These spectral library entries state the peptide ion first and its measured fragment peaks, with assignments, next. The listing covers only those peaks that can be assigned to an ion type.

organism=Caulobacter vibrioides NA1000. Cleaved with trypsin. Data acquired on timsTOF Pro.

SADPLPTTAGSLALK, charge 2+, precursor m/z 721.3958
213.086;0.032(int. DP) 274.099;0.074(b3) 326.169;0.052(int. DPL)
371.152;0.340(b4) 456.243;0.144(a5) 484.237;0.144(b5)
536.327;0.038(y11²⁺) 588.370;0.056(y6) 642.354;0.053(y13²⁺)
659.401;0.043(y7) 760.454;0.071(y8) 861.502;0.049(y9)
958.553;1.000(y10) 1168.689;0.657(y12) 1283.727;0.155(y13)
Conf.: 0.99

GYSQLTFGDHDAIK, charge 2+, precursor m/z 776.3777
221.093;0.018(b2) 290.111;0.022(b3-H2O) 418.173;0.050(b4-H2O)
436.182;0.068(b4) 446.256;0.033(y4) 531.253;0.011(b5-H2O)
532.237;0.045(b5-NH3) 583.321;0.066(y5) 613.810;0.013(y11-H2O²⁺)
632.306;0.018(b6-H2O) 657.324;0.016(y12-H2O²⁺) 657.822;0.022(y12-NH3²⁺)
698.342;0.039(y6) 737.365;0.016(y7-H2O) 755.365;0.180(y7)
767.872;0.053(p-NH3²⁺) 779.370;0.037(b7-H2O) 884.412;0.013(y8-H2O)
902.433;0.175(y8) 985.471;0.023(y9-H2O) 1003.486;0.397(y9)
1116.563;0.154(y10) 1227.596;0.071(y11-NH3) 1244.626;0.050(y11)
1292.547;0.022(b12) 1331.659;0.289(y12) 1405.641;0.022(b13)
1494.708;0.012(y13) 1551.742;1.000(p)
Conf.: 0.99